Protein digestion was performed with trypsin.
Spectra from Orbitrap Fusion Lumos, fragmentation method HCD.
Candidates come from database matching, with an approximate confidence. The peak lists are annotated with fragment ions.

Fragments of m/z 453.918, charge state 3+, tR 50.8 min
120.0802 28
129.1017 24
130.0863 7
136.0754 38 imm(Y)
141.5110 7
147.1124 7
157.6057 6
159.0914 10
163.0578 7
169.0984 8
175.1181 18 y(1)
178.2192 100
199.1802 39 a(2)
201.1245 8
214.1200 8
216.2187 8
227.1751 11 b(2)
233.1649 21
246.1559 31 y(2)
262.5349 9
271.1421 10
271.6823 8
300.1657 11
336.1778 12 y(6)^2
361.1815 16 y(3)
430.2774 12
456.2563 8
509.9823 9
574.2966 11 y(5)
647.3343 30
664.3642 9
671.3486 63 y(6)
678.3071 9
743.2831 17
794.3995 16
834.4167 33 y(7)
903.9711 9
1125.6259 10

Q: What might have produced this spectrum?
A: LLGK[GG]YPNVDAR
Estimated confidence: 99%

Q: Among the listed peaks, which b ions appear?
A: b2.